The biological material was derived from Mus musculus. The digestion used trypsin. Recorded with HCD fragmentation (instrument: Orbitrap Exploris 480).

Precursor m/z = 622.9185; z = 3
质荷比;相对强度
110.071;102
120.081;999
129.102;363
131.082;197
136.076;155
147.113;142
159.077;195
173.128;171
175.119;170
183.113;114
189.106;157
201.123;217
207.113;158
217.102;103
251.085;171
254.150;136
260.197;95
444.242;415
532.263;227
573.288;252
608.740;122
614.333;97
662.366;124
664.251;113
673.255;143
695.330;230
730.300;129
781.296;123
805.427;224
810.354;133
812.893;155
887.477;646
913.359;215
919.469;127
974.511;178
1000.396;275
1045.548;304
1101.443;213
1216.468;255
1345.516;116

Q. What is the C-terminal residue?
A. Arginine, R.

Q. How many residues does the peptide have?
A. Length: 16 residues.

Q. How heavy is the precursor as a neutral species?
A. The neutral mass is 1865.734 Da, from (m/z − 1.00728) × 3.

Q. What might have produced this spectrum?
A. ASFCLEDTSCDYGYHR
Chance of being right: 99%

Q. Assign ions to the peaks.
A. 110.071 = imm(H), 120.081 = imm(F), 131.082 = a2, 136.076 = imm(Y), 159.077 = b2, 175.119 = y1, 189.106 = int(CL-28), 217.102 = int(CL), 251.085 = int(FC), 532.263 = y4, 608.740 = y10^2, 664.251 = y11-18^2, 673.255 = y11^2, 695.330 = y5, 810.354 = y6, 913.359 = y7, 1000.396 = y8, 1101.443 = y9, 1216.468 = y10, 1345.516 = y11

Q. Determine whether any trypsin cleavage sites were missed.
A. No missed cleavages.

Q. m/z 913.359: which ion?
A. Ion: y7. m/z: 913.359. Corresponds to the last 7 residues (CDYGYHR), charge 1+.